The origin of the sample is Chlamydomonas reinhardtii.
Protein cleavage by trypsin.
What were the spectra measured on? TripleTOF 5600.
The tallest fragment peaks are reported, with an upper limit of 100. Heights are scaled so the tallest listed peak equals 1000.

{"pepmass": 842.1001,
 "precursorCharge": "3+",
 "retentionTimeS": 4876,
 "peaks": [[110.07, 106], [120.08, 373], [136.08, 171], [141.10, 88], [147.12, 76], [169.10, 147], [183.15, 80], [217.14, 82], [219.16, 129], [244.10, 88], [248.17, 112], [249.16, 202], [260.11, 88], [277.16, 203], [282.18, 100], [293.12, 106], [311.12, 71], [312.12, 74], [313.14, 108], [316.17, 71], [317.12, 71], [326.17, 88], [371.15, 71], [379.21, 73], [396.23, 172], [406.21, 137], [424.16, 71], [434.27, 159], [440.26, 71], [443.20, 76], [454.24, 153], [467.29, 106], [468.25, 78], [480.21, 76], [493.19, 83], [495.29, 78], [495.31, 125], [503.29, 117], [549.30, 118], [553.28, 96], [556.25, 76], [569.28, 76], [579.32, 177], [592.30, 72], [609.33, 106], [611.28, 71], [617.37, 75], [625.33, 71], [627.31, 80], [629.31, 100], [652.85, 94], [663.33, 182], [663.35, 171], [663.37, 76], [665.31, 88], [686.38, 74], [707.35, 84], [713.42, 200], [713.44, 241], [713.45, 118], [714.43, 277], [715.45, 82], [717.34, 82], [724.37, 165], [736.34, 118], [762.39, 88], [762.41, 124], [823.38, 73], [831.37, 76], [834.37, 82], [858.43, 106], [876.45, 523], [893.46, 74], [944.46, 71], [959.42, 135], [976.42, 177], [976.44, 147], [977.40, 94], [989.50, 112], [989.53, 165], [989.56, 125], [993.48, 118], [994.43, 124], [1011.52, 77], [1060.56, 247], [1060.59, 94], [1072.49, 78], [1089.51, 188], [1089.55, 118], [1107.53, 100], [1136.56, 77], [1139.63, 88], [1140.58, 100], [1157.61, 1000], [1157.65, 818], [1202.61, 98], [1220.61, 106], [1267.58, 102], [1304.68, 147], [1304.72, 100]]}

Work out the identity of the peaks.
- 147.12: y1 +K
- 434.27: y4 +SVT
- 549.30: y5 +D
- 663.33: y6 +N
- 762.39: y7 +V
- 876.45: y8 +N
- 989.53: y9 +I
- 1060.56: y10 +A
- 1157.61: y11 +P
- 579.32: y11 2+
- 1304.68: y12 +F
- 652.85: y12 2+
- 277.16: b2 +LY
- 406.21: b3 +E
- 665.31: b5 +MQ
- 736.34: b6 +A
- 994.43: b9 +NGS
- 1107.53: b10 +L
- 1220.61: b11 +L
- 858.43: y8-H2O
- 1139.63: y11-H2O
- 1140.58: y11-NH3
- 976.42: b9-H2O
- 977.40: b9-NH3
- 1089.51: b10-H2O
- 1202.61: b11-H2O
- 249.16: a2
- 282.18: internal PAI
- 316.17: internal FPA
- 396.23: internal PAIN
- 424.16: internal YEM
- 120.08: imm. F
- 136.08: imm. Y

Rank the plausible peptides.
LYEMQANGSLLFPAINVNDSVTK
Conf.: 99%